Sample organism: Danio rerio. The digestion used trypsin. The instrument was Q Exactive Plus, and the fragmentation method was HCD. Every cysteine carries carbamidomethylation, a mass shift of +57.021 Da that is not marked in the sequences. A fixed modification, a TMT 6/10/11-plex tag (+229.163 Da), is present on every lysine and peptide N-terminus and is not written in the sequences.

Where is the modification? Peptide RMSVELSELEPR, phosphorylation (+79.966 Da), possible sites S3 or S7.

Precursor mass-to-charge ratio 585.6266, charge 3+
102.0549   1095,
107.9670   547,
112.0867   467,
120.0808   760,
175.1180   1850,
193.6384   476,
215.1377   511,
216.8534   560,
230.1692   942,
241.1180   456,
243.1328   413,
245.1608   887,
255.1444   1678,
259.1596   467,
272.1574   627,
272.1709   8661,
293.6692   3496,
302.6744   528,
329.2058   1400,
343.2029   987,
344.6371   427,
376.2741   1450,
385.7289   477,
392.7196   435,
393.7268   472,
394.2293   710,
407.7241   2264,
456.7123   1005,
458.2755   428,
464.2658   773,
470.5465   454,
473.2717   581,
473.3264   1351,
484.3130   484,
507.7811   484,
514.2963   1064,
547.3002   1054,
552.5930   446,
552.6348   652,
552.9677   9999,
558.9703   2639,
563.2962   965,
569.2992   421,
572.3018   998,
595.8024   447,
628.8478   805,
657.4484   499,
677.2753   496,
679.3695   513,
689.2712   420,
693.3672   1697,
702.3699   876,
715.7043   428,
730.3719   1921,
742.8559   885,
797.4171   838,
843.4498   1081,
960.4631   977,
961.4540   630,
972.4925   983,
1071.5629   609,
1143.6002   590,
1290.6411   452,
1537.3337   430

The site is S3, and the peptide is written RMS(+79.97)VELSELEPR. Compatible with b5^2 at 456.7123, y6 at 730.3719 and y7 at 843.4498: S3. Not compatible: S7.

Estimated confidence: confident
Matched peaks:
mz,ion
102.0549,imm(E)
112.0867,imm(R-NH3)
175.1180,y1
193.6384,b1^2
215.1377,EL-CO internal
230.1692,whole tag
243.1328,EL internal
255.1444,y2-NH3
259.1596,b2^2
272.1709,y2
293.6692,b3-H3PO4^2
343.2029,b4-H3PO4^2
407.7241,b5-H3PO4^2
456.7123,b5^2
464.2658,b6-H3PO4^2
507.7811,b7-H3PO4^2
514.2963,y4
552.9677,prec-H3PO4^3
572.3018,b8-H3PO4^2
628.8478,b9-H3PO4^2
693.3672,b10-H3PO4^2
730.3719,y6
843.4498,y7
972.4925,y8
1071.5629,y9
1143.6002,b8-H3PO4